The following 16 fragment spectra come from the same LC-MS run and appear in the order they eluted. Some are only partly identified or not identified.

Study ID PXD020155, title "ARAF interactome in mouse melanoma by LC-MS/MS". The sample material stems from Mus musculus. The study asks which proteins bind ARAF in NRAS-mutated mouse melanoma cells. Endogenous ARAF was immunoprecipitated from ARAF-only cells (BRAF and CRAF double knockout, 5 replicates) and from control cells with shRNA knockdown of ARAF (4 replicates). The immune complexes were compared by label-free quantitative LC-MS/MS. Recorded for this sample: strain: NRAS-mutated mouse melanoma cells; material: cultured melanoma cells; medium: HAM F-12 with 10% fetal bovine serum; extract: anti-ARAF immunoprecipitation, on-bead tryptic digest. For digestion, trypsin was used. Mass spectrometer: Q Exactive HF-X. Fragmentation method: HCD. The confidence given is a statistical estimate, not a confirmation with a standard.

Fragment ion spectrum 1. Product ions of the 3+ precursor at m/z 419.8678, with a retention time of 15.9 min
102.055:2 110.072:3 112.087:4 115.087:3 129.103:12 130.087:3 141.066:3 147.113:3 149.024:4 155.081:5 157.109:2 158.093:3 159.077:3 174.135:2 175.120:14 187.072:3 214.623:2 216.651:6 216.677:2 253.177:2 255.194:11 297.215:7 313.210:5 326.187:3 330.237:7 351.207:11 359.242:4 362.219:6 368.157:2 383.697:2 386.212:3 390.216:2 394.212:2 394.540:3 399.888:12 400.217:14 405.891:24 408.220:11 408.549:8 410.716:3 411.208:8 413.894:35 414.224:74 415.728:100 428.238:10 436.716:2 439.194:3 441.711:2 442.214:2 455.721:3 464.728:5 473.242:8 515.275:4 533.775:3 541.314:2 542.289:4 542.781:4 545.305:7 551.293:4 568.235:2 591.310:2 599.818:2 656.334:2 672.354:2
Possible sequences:
  QAADAEMEKHK: 90%
Explained peaks: 129.103 is y1-H2O; 147.113 is y1; 130.087 is y1-NH3; 110.072 is imm(H); 439.194 is b5-H2O; 436.716 is y7(2+); 102.055 is imm(E); 368.157 is b4-H2O; 672.354 is y5; 541.314 is y4; 568.235 is b6-H2O

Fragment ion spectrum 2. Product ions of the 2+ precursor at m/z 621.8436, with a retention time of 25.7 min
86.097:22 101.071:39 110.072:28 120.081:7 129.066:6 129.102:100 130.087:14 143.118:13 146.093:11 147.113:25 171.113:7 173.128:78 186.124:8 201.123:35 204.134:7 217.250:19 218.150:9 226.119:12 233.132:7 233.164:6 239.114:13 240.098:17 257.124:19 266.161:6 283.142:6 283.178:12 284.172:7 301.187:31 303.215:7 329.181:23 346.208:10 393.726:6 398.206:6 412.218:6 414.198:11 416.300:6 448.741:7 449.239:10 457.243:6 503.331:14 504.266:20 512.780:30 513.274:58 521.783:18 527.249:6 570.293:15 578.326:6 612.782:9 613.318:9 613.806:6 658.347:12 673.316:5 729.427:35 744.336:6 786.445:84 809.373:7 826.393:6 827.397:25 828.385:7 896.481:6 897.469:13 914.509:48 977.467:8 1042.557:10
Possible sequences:
  SLQQGPESLRK: 99%
Explained peaks: 129.102 is y1-H2O; 786.445 is y7; 173.128 is a2; 513.274 is y9-NH3(2+); 914.509 is y8; 101.071 is imm(Q); 729.427 is y6; 201.123 is b2; 301.187 is a3; 512.780 is y9-H2O(2+); 147.113 is y1; 827.397 is b8; 329.181 is b3; 86.097 is imm(L/I); 257.124 is int QQ; 521.783 is y9(2+); 130.087 is y1-NH3; 503.331 is y4; 897.469 is y8-NH3; 449.239 is y8-NH3(2+); 1042.557 is y9; 809.373 is b8-H2O; 303.215 is y2; 416.300 is y3; 393.726 is y7(2+); 578.326 is y10(2+); 896.481 is y8-H2O; 283.142 is int QGP; 457.243 is b4

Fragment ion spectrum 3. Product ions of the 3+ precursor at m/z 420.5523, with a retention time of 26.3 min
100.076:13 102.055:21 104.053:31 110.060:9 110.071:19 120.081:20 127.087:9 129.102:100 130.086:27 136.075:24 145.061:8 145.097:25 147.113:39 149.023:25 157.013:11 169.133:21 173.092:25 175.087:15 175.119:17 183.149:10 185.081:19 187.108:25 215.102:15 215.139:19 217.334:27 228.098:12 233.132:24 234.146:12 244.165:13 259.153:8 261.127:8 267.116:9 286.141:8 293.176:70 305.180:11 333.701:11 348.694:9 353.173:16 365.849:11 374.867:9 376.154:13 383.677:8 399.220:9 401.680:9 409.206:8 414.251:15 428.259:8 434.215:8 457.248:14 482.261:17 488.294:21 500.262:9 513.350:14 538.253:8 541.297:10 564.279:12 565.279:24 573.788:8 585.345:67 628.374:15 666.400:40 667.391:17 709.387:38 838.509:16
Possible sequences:
  M[Oxidation]IDVAEPGQRK: 99%
Explained peaks: 129.102 is y1-H2O; 293.176 is y5(2+); 585.345 is y5; 147.113 is y1; 104.053 is imm(M); 130.086 is y1-NH3; 233.132 is a2; 102.055 is imm(E); 488.294 is y4; 482.261 is b5-CH4SO; 376.154 is b3; 500.262 is y9(2+); 399.220 is parent-CH4SO(3+); 348.694 is y6-H2O(2+); 286.141 is int DVA; 261.127 is b2

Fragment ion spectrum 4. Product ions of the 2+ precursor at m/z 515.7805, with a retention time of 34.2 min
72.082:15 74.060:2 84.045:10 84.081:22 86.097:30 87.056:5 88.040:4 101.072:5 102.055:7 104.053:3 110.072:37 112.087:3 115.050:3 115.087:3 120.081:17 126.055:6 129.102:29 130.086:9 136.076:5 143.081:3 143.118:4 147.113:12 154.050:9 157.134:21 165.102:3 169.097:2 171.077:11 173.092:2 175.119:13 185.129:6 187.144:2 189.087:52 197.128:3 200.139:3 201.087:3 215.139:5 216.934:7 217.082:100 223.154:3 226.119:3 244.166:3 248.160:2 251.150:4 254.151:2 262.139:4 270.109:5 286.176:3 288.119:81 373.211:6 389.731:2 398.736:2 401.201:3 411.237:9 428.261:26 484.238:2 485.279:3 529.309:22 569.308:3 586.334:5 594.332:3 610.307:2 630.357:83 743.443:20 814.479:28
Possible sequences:
  SEAITTPGVR: 99%
Explained peaks: 217.082 is b2; 630.357 is y6; 288.119 is b3; 189.087 is a2; 86.097 is imm(L/I); 814.479 is y8; 428.261 is y4; 529.309 is y5; 157.134 is int AI-CO; 743.443 is y7; 72.082 is imm(V); 175.119 is y1; 84.045 is imm(E-H2O); 411.237 is y4-NH3; 102.055 is imm(E); 373.211 is a4; 185.129 is int AI; 270.109 is b3-H2O; 215.139 is int IT; 401.201 is b4; 197.128 is int IT-H2O; 286.176 is int AIT; 112.087 is imm(R-NH3); 201.087 is int EA; 74.060 is imm(T); 398.736 is y8-H2O(2+); 187.144 is int IT-CO; 254.151 is int PGV; 173.092 is int EA-CO; 484.238 is b5-H2O

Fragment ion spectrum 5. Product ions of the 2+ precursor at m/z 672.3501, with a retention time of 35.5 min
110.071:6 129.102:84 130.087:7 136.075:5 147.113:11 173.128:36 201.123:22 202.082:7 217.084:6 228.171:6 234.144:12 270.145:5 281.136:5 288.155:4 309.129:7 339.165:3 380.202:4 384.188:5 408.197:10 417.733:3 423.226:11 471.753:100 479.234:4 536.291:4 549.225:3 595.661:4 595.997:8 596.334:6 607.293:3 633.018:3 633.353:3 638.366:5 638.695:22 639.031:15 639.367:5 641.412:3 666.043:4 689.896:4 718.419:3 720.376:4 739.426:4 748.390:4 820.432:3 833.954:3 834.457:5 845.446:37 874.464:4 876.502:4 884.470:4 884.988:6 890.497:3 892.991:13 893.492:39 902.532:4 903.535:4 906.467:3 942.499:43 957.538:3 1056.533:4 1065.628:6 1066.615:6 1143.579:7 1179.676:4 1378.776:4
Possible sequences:
  SISNPPGSNLRTT: 90%
Explained peaks: 471.753 is y9(2+); 942.499 is y9; 845.446 is y8; 173.128 is a2; 201.123 is b2; 423.226 is y8(2+); 202.082 is int SN; 1143.579 is y11; 384.188 is b4-H2O; 270.145 is b3-H2O; 748.390 is y7; 288.155 is b3; 1056.533 is y10; 339.165 is int PPGS

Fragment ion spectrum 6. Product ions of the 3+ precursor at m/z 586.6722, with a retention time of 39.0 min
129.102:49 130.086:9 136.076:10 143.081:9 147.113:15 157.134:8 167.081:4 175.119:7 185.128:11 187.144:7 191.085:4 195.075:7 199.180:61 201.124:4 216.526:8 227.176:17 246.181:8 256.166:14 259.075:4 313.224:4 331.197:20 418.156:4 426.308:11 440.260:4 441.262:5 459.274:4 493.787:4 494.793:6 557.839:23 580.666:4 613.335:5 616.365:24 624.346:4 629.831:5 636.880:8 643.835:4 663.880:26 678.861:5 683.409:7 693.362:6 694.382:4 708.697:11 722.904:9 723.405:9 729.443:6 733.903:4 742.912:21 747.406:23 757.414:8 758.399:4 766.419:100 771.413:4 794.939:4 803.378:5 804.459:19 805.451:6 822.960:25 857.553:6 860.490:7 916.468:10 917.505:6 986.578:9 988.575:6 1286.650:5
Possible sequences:
  LLSGDSAKEKLPSSVVK: 99%
Explained peaks: 766.419 is y15(2+); 199.180 is a2; 129.102 is y1-H2O; 822.960 is y16(2+); 616.365 is y6; 557.839 is y10(2+); 227.176 is b2; 147.113 is y1; 723.405 is y14(2+) M+1; 130.086 is y1-NH3; 986.578 is y9; 722.904 is y14(2+); 757.414 is y15-H2O(2+); 636.880 is y12(2+); 246.181 is y2; 857.553 is y8; 729.443 is y7; 201.124 is int LS; 580.666 is parent-H2O(3+)

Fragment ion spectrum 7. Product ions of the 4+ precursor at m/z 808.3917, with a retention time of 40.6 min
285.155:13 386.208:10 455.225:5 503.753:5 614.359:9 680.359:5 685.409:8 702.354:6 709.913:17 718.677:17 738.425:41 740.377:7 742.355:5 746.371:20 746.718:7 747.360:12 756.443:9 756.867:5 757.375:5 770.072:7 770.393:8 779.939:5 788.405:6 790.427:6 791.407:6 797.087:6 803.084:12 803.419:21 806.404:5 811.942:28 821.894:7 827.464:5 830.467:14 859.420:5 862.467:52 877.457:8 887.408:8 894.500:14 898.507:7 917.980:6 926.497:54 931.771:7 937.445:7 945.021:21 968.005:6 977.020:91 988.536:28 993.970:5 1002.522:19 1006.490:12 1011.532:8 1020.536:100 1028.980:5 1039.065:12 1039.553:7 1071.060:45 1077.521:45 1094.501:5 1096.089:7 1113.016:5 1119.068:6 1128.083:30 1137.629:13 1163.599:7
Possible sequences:
  ESPRPPAAAEAPAGSDGEDGGRRDFVEAPPPK: 60%
Explained peaks: 1077.521 is b11; 718.677 is y21(3+); 1006.490 is b10; 877.457 is b9; 931.771 is b28(3+); 788.405 is b8-H2O; 806.404 is b8; 1028.980 is y20(2+); 503.753 is b10(2+); 742.355 is y22(3+); 1113.016 is y22(2+)

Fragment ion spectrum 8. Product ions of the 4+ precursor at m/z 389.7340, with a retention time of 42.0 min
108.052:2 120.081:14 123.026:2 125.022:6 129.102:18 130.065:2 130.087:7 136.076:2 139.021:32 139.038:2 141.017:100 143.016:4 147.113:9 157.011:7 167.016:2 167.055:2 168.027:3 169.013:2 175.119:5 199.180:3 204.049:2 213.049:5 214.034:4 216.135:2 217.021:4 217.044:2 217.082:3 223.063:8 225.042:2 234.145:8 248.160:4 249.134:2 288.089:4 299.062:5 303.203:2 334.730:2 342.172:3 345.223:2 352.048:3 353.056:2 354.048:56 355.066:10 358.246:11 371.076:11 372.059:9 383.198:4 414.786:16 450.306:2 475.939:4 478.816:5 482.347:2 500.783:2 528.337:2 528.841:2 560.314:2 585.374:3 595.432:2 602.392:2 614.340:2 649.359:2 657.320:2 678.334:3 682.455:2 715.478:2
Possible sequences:
  LKDENGALIRVISK: 99%
Explained peaks: 129.102 is y1-H2O; 414.786 is y7(2+); 358.246 is y6(2+); 147.113 is y1; 234.145 is y2; 130.087 is y1-NH3; 478.816 is y9(2+); 585.374 is y5-NH3; 602.392 is y5; 450.306 is y8(2+); 715.478 is y6; 216.135 is y2-H2O; 657.320 is b6; 649.359 is y12-NH3(2+)

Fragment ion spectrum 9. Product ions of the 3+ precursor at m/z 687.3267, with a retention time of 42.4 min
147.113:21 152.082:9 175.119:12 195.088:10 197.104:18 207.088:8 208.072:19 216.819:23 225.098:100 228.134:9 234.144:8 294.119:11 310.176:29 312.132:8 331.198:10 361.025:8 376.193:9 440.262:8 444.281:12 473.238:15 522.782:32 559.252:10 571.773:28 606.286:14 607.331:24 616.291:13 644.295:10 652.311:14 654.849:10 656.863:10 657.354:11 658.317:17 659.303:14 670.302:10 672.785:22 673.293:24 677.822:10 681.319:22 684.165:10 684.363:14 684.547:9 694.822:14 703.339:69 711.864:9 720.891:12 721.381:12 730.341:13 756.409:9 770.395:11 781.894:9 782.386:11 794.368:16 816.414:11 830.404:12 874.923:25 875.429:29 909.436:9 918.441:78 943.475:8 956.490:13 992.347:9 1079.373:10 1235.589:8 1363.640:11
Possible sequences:
  SHSGEFRQGMISAAQYYK: 99%
Explained peaks: 225.098 is b2; 918.441 is y16(2+); 875.429 is y15(2+) M+1; 310.176 is y2; 874.923 is y15(2+); 681.319 is parent-H2O(3+); 147.113 is y1; 197.104 is a2; 658.317 is y17(3+); 794.368 is b15(2+); 473.238 is y3; 694.822 is b13(2+); 659.303 is b12(2+); 730.341 is b14(2+); 830.404 is y7; 294.119 is b3-H2O; 559.252 is b10(2+); 781.894 is y13(2+); 909.436 is y16-H2O(2+); 207.088 is b2-H2O; 312.132 is b3

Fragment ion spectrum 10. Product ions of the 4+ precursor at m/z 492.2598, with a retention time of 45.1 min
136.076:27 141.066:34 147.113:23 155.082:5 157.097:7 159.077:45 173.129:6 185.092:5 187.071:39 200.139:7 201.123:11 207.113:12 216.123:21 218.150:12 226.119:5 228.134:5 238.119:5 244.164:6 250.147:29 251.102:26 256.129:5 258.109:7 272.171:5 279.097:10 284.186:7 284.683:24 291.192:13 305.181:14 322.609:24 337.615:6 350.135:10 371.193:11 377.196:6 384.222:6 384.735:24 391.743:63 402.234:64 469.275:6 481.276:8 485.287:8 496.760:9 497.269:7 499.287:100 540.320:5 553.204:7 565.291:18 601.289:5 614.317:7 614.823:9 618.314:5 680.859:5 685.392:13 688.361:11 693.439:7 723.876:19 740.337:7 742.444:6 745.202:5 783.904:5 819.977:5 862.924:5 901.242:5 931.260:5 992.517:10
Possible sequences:
  LKDYAFVHFEDRGAAVK: 95%
  LKDYAFVHFEDRGAVAK: 5%
Explained peaks, taking the likeliest candidate: 136.076 is imm(Y); 147.113 is y1; 723.876 is y13(2+); 565.291 is y10(2+); 688.361 is y12(2+); 992.517 is y9; 496.760 is y9(2+); 614.823 is y11(2+); 377.196 is y10(3+); 618.314 is y16(3+); 862.924 is y15(2+)

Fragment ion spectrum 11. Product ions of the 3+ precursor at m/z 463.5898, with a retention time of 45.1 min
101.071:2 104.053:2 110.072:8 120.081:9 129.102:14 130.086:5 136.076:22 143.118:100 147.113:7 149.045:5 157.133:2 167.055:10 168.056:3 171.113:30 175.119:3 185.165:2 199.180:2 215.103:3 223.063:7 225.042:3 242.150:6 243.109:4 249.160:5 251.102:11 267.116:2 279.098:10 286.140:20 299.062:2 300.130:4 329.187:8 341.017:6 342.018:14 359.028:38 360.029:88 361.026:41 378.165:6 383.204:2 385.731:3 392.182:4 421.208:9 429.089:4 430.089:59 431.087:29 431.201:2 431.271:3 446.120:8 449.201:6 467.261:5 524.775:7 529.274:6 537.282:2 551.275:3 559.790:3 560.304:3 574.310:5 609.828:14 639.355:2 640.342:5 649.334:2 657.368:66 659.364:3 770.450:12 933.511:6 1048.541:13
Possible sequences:
  GIAVDYLPERQK: 99%
Explained peaks: 143.118 is a2; 657.368 is y5; 171.113 is b2; 136.076 is imm(Y); 286.140 is int AVD; 129.102 is y1-H2O; 609.828 is y10(2+); 1048.541 is y8; 770.450 is y6; 251.102 is int DY-CO; 279.098 is int DY; 329.187 is y5(2+); 147.113 is y1; 524.775 is y8(2+); 378.165 is int VDY; 933.511 is y7; 449.201 is int AVDY; 242.150 is b3; 640.342 is y5-NH3; 130.086 is y1-NH3; 574.310 is y9(2+); 467.261 is y7(2+); 392.182 is int DYL; 385.731 is y6(2+); 431.271 is y3; 215.103 is int VD; 383.204 is int PER; 639.355 is y5-H2O; 101.071 is imm(Q)

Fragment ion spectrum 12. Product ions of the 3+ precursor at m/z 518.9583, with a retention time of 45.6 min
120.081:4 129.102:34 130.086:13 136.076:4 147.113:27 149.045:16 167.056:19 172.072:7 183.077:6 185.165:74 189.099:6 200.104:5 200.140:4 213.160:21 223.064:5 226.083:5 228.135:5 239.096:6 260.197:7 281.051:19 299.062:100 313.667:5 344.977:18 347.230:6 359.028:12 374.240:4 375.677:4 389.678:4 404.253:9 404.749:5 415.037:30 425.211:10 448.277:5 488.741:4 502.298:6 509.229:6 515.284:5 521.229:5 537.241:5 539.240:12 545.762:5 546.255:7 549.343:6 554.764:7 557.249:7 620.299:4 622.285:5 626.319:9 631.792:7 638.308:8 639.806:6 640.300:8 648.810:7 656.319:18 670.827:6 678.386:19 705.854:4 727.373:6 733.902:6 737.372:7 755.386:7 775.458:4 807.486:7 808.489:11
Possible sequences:
  AQEEARAALLGAGGLK: 90%
Explained peaks: 129.102 is y1-H2O; 147.113 is y1; 678.386 is y14(2+); 130.086 is y1-NH3; 260.197 is y2; 733.902 is y15-NH3(2+); 502.298 is y6; 183.077 is b2-NH3; 549.343 is y12(2+); 200.104 is b2; 374.240 is y4

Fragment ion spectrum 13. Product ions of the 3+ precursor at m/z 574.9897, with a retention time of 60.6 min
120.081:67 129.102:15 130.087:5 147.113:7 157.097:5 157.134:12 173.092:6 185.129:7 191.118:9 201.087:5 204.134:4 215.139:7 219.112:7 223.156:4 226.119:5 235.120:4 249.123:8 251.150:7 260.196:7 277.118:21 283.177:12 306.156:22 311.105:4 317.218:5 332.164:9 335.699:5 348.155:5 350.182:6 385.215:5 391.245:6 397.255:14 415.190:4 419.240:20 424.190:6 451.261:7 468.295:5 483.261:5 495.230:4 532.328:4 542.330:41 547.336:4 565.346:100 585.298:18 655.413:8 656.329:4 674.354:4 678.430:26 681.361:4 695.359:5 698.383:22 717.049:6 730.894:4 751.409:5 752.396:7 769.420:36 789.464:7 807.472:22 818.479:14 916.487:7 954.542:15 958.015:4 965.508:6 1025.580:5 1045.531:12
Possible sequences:
  NGKDLGLAFEIPAHIK: 99%
Explained peaks: 565.346 is y5; 120.081 is imm(F); 769.420 is b8; 678.430 is y6; 698.383 is b7; 306.156 is int PAH; 807.472 is y7; 277.118 is int FE; 419.240 is int IPAH; 585.298 is b6; 954.542 is y8; 129.102 is y1-H2O; 397.255 is y3; 283.177 is y5(2+); 1045.531 is b10; 191.118 is int AF-CO; 249.123 is int FE-CO; 251.150 is int HI; 752.396 is b8-NH3; 219.112 is int AF; 260.196 is y2; 916.487 is b9; 789.464 is y7-H2O; 147.113 is y1; 348.155 is int AFE; 468.295 is y4; 751.409 is b8-H2O; 1025.580 is y9; 130.087 is y1-NH3; 385.215 is b8(2+); 223.156 is int HI-CO; 415.190 is b4; 681.361 is b7-NH3
Probable co-eluting peptide: ALM[Oxidation]YIPQLGK (2+, m/z 575.32): 185.129 is b2; 204.134 is y2; 317.218 is y3; 332.164 is b3; 495.230 is b4; 542.330 is y5; 655.413 is y6; 818.479 is y7; 965.508 is y8

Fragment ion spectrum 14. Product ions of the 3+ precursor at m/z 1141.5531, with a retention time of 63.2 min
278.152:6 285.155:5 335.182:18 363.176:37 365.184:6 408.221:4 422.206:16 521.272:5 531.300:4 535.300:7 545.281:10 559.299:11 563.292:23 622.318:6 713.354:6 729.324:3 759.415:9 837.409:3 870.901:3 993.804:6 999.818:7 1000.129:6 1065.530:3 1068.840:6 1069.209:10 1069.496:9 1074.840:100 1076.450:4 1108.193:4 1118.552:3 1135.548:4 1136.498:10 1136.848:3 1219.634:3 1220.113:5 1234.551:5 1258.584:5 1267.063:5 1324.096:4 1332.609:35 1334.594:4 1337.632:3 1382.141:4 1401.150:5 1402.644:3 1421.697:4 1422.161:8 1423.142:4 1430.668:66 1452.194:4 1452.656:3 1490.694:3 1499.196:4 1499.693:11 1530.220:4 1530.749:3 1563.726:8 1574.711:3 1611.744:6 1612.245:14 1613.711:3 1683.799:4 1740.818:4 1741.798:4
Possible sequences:
  TVPGAHPVPVYAFSMQGPTYREEASQTVGSMK: 90%
Explained peaks: 1074.840 is y30(3+); 1430.668 is y26(2+); 363.176 is int PGAH; 1332.609 is y24(2+); 563.292 is b6; 422.206 is y4; 1612.245 is y30(2+) M+1; 559.299 is int PGAHPV; 1499.693 is y27(2+) M+1; 545.281 is b6-H2O; 759.415 is b8; 1422.161 is y26-NH3(2+); 365.184 is y3; 1611.744 is y30(2+); 278.152 is y2; 622.318 is y6; 521.272 is y5; 1234.551 is y22(2+); 1401.150 is b26(2+); 1135.548 is parent-H2O(3+); 1683.799 is y15; 408.221 is b5-H2O; 1499.196 is y27(2+); 1740.818 is y16; 1324.096 is y24-NH3(2+); 1382.141 is y25(2+); 1421.697 is y26-H2O(2+); 870.901 is y16(2+); 837.409 is y8; 1490.694 is y27-NH3(2+)

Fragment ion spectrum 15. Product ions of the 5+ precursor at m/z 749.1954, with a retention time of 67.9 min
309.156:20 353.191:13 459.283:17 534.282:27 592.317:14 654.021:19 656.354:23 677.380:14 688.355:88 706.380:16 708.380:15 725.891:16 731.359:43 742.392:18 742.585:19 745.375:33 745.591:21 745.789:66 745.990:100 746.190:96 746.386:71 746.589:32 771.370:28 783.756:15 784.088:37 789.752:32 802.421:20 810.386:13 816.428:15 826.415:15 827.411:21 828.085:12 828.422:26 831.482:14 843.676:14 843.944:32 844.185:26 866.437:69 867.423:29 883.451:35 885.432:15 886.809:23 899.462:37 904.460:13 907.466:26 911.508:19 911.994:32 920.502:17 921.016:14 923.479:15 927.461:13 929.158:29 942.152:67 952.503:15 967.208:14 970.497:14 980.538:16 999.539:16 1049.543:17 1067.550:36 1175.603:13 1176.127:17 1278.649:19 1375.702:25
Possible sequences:
  QNKPTGFALGSIEGRVAIHYINPPNPAKDNFTFK: 90%
Explained peaks: 745.990 is parent-NH3(5+) M+1; 746.190 is parent-NH3(5+) M+2; 688.355 is y12(2+); 746.386 is parent-NH3(5+) M+3; 745.789 is parent-NH3(5+); 899.462 is y7; 1067.550 is y9; 883.451 is y15(2+); 745.375 is y13(2+); 911.994 is b18-NH3(2+); 789.752 is b22(3+); 929.158 is y25(3+); 771.370 is y6; 534.282 is y9(2+); 1375.702 is y12; 745.591 is parent-H2O(5+); 827.411 is b8-NH3; 309.156 is int NPP; 911.508 is b18-H2O(2+); 1278.649 is y11; 920.502 is b18(2+); 1049.543 is y9-H2O; 980.538 is b19-NH3(2+); 826.415 is b8-H2O; 952.503 is y8-H2O; 970.497 is y8; 353.191 is b3-H2O; 1175.603 is b22-NH3(2+)

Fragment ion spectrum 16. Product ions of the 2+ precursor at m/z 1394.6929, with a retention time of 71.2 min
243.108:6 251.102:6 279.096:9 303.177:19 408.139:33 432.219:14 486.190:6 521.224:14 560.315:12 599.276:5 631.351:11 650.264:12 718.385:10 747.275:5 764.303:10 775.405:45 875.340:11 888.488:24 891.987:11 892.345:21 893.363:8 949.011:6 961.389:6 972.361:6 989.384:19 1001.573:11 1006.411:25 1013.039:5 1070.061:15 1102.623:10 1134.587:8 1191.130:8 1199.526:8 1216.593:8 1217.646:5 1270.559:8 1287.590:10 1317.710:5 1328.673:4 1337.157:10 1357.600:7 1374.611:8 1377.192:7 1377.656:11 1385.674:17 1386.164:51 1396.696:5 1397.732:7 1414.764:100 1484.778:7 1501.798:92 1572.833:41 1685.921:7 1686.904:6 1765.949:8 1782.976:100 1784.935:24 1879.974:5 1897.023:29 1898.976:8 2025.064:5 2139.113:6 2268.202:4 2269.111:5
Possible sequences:
  DYEIENQNPLASPTNTLLGSAKEQR: 99%
Explained peaks: 1414.764 is y13; 1782.976 is y17; 1501.798 is y14; 1386.164 is parent-NH3(2+); 775.405 is y7; 1572.833 is y15; 408.139 is b3; 1897.023 is y18; 1006.411 is b8; 888.488 is y8; 989.384 is b8-NH3; 303.177 is y2; 1385.674 is parent-H2O(2+); 1070.061 is y20(2+); 432.219 is y3; 521.224 is b4; 560.315 is y4; 650.264 is b5; 631.351 is y5; 1001.573 is y9; 875.340 is b7-NH3; 891.987 is y17(2+); 1287.590 is b11; 1102.623 is y10; 718.385 is y6; 764.303 is b6; 279.096 is b2; 1191.130 is y22(2+); 1374.611 is b12; 1270.559 is b11-NH3; 1765.949 is y17-NH3; 1134.587 is y21(2+); 1199.526 is b10-NH3; 1357.600 is b12-NH3; 1397.732 is y13-NH3; 1685.921 is y16; 1484.778 is y14-NH3; 949.011 is y18(2+); 251.102 is a2; 243.108 is int NQ; 2139.113 is y20; 486.190 is int ENQN; 1013.039 is y19(2+); 747.275 is b6-NH3; 2025.064 is y19; 1879.974 is y18-NH3; 1317.710 is y12; 1328.673 is y24-NH3(2+)